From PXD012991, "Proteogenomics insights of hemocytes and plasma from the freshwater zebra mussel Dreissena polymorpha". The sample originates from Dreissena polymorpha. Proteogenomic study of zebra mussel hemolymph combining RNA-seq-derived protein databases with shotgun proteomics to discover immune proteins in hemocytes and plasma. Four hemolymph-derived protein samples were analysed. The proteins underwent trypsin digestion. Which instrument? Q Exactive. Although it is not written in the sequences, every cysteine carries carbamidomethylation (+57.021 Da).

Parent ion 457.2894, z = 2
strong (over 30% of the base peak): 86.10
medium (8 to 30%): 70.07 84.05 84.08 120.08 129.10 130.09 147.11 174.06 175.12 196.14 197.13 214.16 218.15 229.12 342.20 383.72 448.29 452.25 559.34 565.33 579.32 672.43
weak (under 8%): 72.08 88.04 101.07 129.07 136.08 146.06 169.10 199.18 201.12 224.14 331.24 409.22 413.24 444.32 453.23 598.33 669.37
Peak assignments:
y1	147.11
y2	218.15
y3	331.24
y4	444.32
y5	559.34
y6	672.43
y1-H2O	129.10
y1-NH3	130.09
y2-NH3	201.12
b2-H2O	224.14
b4-H2O	452.25
b4-NH3	453.23
b5-H2O	565.33
a1	101.07
a2	214.16
precursor-H2O^2	448.29
int. ID	229.12
int. IID	342.20
int. DLLA	413.24
imm Q-NH3	84.05
imm K-NH3	84.08
imm L/I	86.10
imm D	88.04
Best match: QIIDLLAK (confidence 0.99)
Chemical formula: C42H76N10O12
Monoisotopic mass: 912.5644 Da
Precursor mass error: -0.2 ppm
Matched intensity: 69%
Bonds covered: 6 of 7
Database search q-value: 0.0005
Neutral mass: 912.564 Da
Order not shown by the fragments: Q1-I2